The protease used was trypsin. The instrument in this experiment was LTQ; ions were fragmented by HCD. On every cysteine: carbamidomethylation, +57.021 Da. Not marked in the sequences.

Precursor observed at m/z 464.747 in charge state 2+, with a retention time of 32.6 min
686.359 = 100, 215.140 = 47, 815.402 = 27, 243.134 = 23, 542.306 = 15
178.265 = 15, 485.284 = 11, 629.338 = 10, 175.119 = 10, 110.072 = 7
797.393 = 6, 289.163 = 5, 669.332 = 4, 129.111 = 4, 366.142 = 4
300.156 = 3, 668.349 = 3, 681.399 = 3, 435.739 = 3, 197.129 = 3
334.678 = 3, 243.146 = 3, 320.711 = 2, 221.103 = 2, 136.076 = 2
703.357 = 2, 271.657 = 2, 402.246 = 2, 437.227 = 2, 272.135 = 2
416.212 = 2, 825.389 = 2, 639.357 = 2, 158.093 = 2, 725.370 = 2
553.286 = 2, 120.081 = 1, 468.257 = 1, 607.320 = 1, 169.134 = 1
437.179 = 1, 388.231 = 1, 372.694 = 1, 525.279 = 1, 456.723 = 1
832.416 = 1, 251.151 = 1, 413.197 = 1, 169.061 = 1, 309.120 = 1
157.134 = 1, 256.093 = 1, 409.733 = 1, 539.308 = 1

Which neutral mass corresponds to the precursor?
927.479 Da, i.e. (m/z − 1.00728) × 2.

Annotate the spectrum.
175.119 = y1 +R | 289.163 = y2 +N | 388.231 = y3 +V | 485.284 = y4 +P | 243.146 = y4++ | 542.306 = y5 +G | 271.657 = y5++ | 629.338 = y6 +S | 686.359 = y7 +G | 815.402 = y8 +E | 243.134 = b2 +LE | 300.156 = b3 +G | 158.093 = y1-NH3 | 272.135 = y2-NH3 | 468.257 = y4-NH3 | 525.279 = y5-NH3 | 668.349 = y7-H2O | 669.332 = y7-NH3 | 334.678 = y7-H2O++ | 797.393 = y8-H2O | 215.140 = a2 | 169.134 = PV-CO internal | 197.129 = PV internal

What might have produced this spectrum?
LEGSGPVNR [99%]

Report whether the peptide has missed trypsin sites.
There are none.

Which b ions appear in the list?
b2 and b3.

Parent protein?
Oxidoreductase protein (RHE_CH03788, Q2K3Q0), residues 215 to 223.

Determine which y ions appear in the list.
y1, y2, y3, y4, y5, y6, y7 and y8.